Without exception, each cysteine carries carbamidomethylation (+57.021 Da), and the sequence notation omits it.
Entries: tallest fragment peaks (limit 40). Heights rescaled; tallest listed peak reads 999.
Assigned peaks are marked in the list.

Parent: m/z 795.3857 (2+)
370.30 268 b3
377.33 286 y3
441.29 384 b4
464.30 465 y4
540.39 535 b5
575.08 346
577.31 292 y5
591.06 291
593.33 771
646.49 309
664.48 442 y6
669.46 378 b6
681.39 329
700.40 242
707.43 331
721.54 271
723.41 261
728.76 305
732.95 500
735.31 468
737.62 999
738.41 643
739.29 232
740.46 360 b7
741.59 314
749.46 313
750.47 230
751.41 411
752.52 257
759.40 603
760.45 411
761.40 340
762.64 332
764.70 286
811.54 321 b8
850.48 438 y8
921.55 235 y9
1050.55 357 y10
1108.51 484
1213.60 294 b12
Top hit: (fo)-VLEAVEAADSISDSR
P(correct): 90%
Theoretical neutral mass: 1588.7580 Da
Mass error: -0.8 ppm
Intensity explained: 33%
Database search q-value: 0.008
Protein: Acetyl-CoA carboxylase, isoform A (Acc, A1Z784)
Residues: 1389-1403
Taxon: Drosophila melanogaster

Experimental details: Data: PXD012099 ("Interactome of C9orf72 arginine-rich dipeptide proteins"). Origin (species): Drosophila melanogaster. The protease here was trypsin. Instrument: LTQ Orbitrap Velos, CID. Fragments were measured at unit resolution, so match them within 0.5 m/z.